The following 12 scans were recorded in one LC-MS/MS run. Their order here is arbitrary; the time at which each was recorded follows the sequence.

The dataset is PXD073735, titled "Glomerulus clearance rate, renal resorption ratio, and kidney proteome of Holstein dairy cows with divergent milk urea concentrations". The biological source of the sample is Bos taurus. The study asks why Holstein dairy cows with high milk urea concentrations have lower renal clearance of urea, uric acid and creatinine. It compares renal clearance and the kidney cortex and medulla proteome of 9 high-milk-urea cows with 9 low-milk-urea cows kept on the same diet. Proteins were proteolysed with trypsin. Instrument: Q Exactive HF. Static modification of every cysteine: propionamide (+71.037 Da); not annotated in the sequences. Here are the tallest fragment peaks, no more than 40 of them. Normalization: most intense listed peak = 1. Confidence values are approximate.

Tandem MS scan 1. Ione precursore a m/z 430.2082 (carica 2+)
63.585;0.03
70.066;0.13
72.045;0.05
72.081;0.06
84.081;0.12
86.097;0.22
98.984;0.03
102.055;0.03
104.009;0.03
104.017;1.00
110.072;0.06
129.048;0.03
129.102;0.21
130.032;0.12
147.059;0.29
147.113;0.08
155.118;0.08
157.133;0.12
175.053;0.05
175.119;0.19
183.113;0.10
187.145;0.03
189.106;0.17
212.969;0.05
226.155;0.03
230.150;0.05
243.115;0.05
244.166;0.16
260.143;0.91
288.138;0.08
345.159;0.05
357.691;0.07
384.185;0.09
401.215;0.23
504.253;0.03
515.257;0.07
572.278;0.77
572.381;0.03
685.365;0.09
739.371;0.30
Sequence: CLGNPER (confidence 0.99)
Fragment assignments:
| m/z | ion |
|---|---|
| 175.119 | y1 +R |
| 401.215 | y3 +PE |
| 515.257 | y4 +N |
| 572.278 | y5 +G |
| 685.365 | y6 +L |
| 288.138 | b2 +CL |
| 345.159 | b3 +G |
| 384.185 | y3-NH3 |
| 147.059 | a1 |
| 260.143 | a2 |
| 70.066 | immonium P |
| 86.097 | immonium L/I |
| 102.055 | immonium E |
Eluted at 18.2 min

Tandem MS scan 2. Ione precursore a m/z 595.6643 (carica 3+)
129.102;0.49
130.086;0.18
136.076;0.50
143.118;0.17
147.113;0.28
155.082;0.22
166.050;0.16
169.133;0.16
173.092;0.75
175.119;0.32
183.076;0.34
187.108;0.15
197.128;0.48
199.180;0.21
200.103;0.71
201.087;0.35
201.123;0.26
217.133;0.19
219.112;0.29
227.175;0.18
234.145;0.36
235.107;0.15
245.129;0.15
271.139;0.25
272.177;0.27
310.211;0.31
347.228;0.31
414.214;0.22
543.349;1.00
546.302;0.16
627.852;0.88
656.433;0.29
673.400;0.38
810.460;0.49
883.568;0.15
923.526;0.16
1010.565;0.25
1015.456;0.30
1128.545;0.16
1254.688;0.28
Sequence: AQAFLPFSIHSIVQAR (confidence 0.99)
Fragment assignments:
| m/z | ion |
|---|---|
| 175.119 | y1 +R |
| 673.400 | y6 |
| 810.460 | y7 +H |
| 923.526 | y8 +I |
| 1010.565 | y9 +S |
| 1254.688 | y11 +PF |
| 627.852 | y11++ |
| 200.103 | b2 +AQ |
| 271.139 | b3 +A |
| 183.076 | b2-NH3 |
Probably co-isolated: AEYLHTWGGLLPVISK (3+, m/z 595.33): y1 147.113, b2 201.087, y2 234.145, y3 347.228, y5 543.349, y6 656.433, b9 1015.456, b10 1128.545
Eluted at 87.4 min

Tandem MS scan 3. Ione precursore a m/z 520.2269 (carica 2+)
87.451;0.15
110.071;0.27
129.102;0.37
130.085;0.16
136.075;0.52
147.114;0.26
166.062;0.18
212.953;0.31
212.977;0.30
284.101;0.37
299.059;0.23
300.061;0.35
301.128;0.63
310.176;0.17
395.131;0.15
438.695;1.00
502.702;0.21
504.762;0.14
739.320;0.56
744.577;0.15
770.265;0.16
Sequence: YHDDAQYK (confidence 0.99)
Fragment assignments:
| m/z | ion |
|---|---|
| 147.114 | y1 +K |
| 310.176 | y2 +Y |
| 739.320 | y6 |
| 438.695 | y7++ +H |
| 301.128 | b2 +YH |
| 129.102 | y1-H2O |
| 130.085 | y1-NH3 |
| 110.071 | immonium H |
| 136.075 | immonium Y |
Eluted at 11.3 min

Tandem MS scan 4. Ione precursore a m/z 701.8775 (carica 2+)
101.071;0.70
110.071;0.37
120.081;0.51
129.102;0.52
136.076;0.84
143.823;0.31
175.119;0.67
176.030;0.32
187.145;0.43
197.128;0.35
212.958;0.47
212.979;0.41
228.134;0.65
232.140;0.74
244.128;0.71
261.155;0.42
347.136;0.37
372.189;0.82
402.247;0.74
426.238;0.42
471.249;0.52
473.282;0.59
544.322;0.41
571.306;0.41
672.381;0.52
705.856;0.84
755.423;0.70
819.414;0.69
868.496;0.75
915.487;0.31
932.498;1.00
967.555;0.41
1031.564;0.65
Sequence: SGVQVLM[Oxidation]QAAGLGR (confidence 0.99)
Fragment assignments:
| m/z | ion |
|---|---|
| 175.119 | y1 +R |
| 232.140 | y2 +G |
| 402.247 | y4 +GL |
| 473.282 | y5 +A |
| 544.322 | y6 +A |
| 672.381 | y7 +Q |
| 819.414 | y8 +M[Oxidation] |
| 932.498 | y9 +L |
| 1031.564 | y10 +V |
| 244.128 | b3 +SGV |
| 372.189 | b4 +Q |
| 471.249 | b5 +V |
| 868.496 | y9-CH4SO |
| 915.487 | y9-NH3 |
| 228.134 | internal VQ |
| 347.136 | internal M[Oxidation]QA |
| 101.071 | immonium Q |
Eluted at 63.7 min

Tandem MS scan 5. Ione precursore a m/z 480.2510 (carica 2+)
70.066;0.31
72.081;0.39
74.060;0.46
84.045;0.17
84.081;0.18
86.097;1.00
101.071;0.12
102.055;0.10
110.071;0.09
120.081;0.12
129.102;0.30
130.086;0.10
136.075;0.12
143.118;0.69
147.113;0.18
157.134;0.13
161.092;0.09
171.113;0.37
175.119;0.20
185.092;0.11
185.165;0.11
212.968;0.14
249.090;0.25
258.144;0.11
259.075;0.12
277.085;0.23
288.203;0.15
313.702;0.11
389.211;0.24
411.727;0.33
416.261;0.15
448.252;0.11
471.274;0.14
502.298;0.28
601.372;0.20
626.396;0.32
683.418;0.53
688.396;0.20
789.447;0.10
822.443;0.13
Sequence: M[Oxidation]EGPLQIR (confidence 0.99)
Fragment assignments:
| m/z | ion |
|---|---|
| 175.119 | y1 +R |
| 288.203 | y2 +I |
| 416.261 | y3 +Q |
| 626.396 | y5 +PL |
| 313.702 | y5++ |
| 683.418 | y6 +G |
| 277.085 | b2 +M[Oxidation]E |
| 259.075 | b2-H2O |
| 249.090 | a2 |
| 448.252 | prec-CH4SO++ |
| 70.066 | immonium P |
| 84.045 | immonium E-H2O |
| 86.097 | immonium L/I |
| 101.071 | immonium Q |
| 102.055 | immonium E |
Probably co-isolated: GLTSVINQK (2+, m/z 480.28): y1 147.113, b2 171.113, y3 389.211, y4 502.298, y6 688.396, y7 789.447
Eluted at 41.2 min

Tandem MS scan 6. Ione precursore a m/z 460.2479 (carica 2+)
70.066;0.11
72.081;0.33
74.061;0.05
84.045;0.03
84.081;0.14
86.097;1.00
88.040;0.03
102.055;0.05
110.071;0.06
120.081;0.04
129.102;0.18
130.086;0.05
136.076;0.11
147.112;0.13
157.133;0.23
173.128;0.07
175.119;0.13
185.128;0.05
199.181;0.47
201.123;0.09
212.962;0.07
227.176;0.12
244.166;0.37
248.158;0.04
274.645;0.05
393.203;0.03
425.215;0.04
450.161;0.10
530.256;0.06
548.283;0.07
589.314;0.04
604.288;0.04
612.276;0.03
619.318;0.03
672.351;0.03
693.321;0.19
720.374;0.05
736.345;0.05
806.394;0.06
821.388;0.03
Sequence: LLYGNDPK (confidence 0.99)
Fragment assignments:
| m/z | ion |
|---|---|
| 147.112 | y1 +K |
| 244.166 | y2 +P |
| 530.256 | y5 +GND |
| 693.321 | y6 +Y |
| 806.394 | y7 +L |
| 227.176 | b2 +LL |
| 129.102 | y1-H2O |
| 130.086 | y1-NH3 |
| 199.181 | a2 |
| 450.161 | internal YGND |
| 70.066 | immonium P |
| 84.081 | immonium K-NH3 |
| 86.097 | immonium L/I |
| 88.040 | immonium D |
| 136.076 | immonium Y |
Eluted at 33.2 min

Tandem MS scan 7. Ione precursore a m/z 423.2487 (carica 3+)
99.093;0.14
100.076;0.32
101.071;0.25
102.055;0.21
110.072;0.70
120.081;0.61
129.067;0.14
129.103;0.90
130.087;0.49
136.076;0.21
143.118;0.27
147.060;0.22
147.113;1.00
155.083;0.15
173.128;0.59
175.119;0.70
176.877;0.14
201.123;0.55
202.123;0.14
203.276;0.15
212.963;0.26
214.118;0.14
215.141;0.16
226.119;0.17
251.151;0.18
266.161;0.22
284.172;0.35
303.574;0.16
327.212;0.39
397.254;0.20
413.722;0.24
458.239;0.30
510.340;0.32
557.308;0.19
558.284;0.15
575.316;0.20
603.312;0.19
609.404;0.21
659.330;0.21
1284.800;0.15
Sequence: RGLCGTVLIHK (confidence 0.99)
Fragment assignments:
| m/z | ion |
|---|---|
| 147.113 | y1 +K |
| 284.172 | y2 +H |
| 397.254 | y3 +I |
| 510.340 | y4 +L |
| 609.404 | y5 +V |
| 327.212 | b3 +RGL |
| 558.284 | b5 +CG |
| 659.330 | b6 +T |
| 129.103 | y1-H2O |
| 130.087 | y1-NH3 |
| 266.161 | y2-H2O |
| 110.072 | immonium H |
Eluted at 42.9 min

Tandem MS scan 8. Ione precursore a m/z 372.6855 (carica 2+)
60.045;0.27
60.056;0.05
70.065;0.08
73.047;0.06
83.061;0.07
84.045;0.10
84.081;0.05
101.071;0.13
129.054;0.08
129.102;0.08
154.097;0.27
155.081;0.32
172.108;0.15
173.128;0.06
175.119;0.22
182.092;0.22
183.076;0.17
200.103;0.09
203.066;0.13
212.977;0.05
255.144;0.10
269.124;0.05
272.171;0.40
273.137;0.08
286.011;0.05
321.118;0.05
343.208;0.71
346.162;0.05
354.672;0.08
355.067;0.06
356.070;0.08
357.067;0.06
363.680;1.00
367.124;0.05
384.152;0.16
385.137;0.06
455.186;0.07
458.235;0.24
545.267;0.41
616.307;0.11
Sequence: QASDAPR (confidence 0.99)
Fragment assignments:
| m/z | ion |
|---|---|
| 175.119 | y1 +R |
| 272.171 | y2 +P |
| 343.208 | y3 +A |
| 458.235 | y4 +D |
| 545.267 | y5 +S |
| 273.137 | y5++ |
| 616.307 | y6 +A |
| 200.103 | b2 +QA |
| 255.144 | y2-NH3 |
| 182.092 | b2-H2O |
| 183.076 | b2-NH3 |
| 269.124 | b3-H2O |
| 384.152 | b4-H2O |
| 385.137 | b4-NH3 |
| 455.186 | b5-H2O |
| 101.071 | a1 |
| 172.108 | a2 |
| 363.680 | prec-H2O++ |
| 203.066 | internal SD |
| 60.045 | immonium S |
| 70.065 | immonium P |
| 84.045 | immonium Q-NH3 |
Eluted at 7.3 min

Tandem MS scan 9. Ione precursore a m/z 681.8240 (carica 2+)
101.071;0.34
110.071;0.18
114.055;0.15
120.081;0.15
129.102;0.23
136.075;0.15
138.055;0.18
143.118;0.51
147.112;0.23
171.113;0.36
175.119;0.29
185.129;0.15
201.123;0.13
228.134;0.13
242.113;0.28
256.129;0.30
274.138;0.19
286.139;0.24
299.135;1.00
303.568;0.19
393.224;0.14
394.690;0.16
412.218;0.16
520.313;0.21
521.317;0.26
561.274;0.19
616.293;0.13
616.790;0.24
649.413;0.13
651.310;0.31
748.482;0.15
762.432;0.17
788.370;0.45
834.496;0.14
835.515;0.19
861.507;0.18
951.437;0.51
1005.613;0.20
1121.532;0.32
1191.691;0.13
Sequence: [Acetyl]-AQGLYHEEFAR (confidence 0.99)
Fragment assignments:
| m/z | ion |
|---|---|
| 175.119 | y1 +R |
| 393.224 | y3 +FA |
| 651.310 | y5 +EE |
| 788.370 | y6 +H |
| 394.690 | y6++ |
| 951.437 | y7 +Y |
| 1121.532 | y9 +GL |
| 561.274 | y9++ |
| 114.055 | b1 +[Acetyl]-A |
| 242.113 | b2 +Q |
| 299.135 | b3 +G |
| 412.218 | b4 +L |
| 616.293 | y10-H2O++ |
| 616.790 | y10-NH3++ |
| 143.118 | internal GL-CO |
| 171.113 | internal GL |
| 101.071 | immonium Q |
| 110.071 | immonium H |
| 120.081 | immonium F |
| 136.075 | immonium Y |
Eluted at 53.6 min

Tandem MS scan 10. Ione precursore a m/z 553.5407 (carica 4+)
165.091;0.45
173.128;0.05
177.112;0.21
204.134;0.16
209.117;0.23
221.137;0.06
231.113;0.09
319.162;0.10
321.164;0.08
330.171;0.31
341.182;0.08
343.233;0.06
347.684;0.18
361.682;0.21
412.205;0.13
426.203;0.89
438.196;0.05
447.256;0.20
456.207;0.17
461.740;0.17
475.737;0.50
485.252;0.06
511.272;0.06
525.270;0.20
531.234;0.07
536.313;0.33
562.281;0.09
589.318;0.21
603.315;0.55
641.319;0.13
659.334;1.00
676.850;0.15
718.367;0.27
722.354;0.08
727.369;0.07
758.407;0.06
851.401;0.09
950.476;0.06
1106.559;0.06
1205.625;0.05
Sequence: LREEGHEVVGVFTVPDKDGK (confidence 0.99)
Fragment assignments:
| m/z | ion |
|---|---|
| 204.134 | y2 +GK |
| 319.162 | y3 +D |
| 447.256 | y4 +K |
| 562.281 | y5 +D |
| 659.334 | y6 +P |
| 330.171 | y6++ |
| 758.407 | y7 +V |
| 722.354 | b6 |
| 361.682 | b6++ |
| 851.401 | b7 +E |
| 426.203 | b7++ |
| 950.476 | b8 +V |
| 475.737 | b8++ |
| 525.270 | b9++ +V |
| 1106.559 | b10 +G |
| 1205.625 | b11 +V |
| 603.315 | b11++ |
| 676.850 | b12++ +F |
| 727.369 | b13++ +T |
| 485.252 | b13+++ |
| 641.319 | y6-H2O |
| 321.164 | y6-H2O++ |
| 718.367 | b13-H2O++ |
| 341.182 | internal PDK |
| 456.207 | internal PDKD |
Eluted at 88.2 min

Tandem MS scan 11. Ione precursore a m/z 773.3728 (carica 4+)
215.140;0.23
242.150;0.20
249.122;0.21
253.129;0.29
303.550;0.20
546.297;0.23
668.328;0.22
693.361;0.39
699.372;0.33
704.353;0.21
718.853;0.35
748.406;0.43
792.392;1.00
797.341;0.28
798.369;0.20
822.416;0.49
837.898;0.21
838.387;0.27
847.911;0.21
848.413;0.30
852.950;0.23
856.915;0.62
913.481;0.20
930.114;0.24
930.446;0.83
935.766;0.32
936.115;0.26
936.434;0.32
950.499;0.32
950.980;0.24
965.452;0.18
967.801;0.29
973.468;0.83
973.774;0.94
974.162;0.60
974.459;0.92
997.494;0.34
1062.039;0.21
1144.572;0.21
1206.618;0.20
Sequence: TALQREPGSGFSFEFTEQQKEFQATAR (confidence 0.90)
Fragment assignments:
| m/z | ion |
|---|---|
| 546.297 | y5 |
| 693.361 | y6 +F |
| 822.416 | y7 +E |
| 950.499 | y8 +K |
| 1206.618 | y10 +QQ |
| 668.328 | y11++ +E |
| 718.853 | y12++ +T |
| 792.392 | y13++ +F |
| 856.915 | y14++ +E |
| 930.446 | y15++ +F |
| 935.766 | y24+++ |
| 973.468 | y25+++ +L |
| 699.372 | b6 |
| 997.494 | b10 |
| 1144.572 | b11 +F |
| 847.911 | y14-H2O++ |
| 848.413 | y14-NH3++ |
| 965.452 | y16-NH3++ |
| 242.150 | internal LQ |
| 249.122 | internal FT |
Eluted at 87.7 min

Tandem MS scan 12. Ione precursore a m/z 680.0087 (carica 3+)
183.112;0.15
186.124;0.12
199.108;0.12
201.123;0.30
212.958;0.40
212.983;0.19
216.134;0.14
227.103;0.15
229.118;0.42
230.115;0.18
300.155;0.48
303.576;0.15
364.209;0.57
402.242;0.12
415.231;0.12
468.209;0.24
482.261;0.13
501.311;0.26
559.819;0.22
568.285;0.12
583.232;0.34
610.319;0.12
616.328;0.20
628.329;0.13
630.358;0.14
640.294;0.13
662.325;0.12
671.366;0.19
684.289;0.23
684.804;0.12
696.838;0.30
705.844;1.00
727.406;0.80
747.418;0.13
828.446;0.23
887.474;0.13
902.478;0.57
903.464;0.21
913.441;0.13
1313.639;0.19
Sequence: VEAVTQPPSADDTPEVLNR (confidence 0.99)
Fragment assignments:
| m/z | ion |
|---|---|
| 402.242 | y3 +LNR |
| 501.311 | y4 +V |
| 630.358 | y5 +E |
| 727.406 | y6 +P |
| 364.209 | y6++ |
| 828.446 | y7 +T |
| 1313.639 | y12 |
| 705.844 | y13++ +P |
| 229.118 | b2 +VE |
| 300.155 | b3 +A |
| 628.329 | b6 +VTQ |
| 696.838 | y13-H2O++ |
| 482.261 | b5-H2O |
| 610.319 | b6-H2O |
| 201.123 | a2 |
| 199.108 | internal TP |
| 227.103 | internal PE |
| 230.115 | internal TQ |
| 468.209 | internal PPSAD |
| 583.232 | internal PPSADD |
Eluted at 52.0 min